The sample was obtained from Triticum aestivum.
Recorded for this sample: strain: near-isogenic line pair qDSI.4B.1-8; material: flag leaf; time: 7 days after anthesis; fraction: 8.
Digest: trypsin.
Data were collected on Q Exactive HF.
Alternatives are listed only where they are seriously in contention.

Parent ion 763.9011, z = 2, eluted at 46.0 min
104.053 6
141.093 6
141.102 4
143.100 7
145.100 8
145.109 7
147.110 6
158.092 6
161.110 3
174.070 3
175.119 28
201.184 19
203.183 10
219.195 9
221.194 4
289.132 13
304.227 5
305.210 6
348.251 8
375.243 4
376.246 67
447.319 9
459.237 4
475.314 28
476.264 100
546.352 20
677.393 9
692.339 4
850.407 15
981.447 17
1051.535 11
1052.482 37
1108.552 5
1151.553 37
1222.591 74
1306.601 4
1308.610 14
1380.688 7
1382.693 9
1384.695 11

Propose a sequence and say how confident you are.
(itraq8)-AVAMSATDGLMR 99%

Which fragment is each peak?
476.26 y4; 376.25 b1; 1052.48 y10; 1151.55 y11; 175.12 y1; 475.31 b2; 546.35 b3; 981.45 y9; 850.41 y8; 289.13 y2-NH3; 1051.54 b8; 447.32 a2; 677.39 b4; 348.25 a1; 158.09 y1-NH3; 305.21 cleaved tag; 104.05 Imm-M; 1108.55 b9; 459.24 y4-NH3; 692.34 y6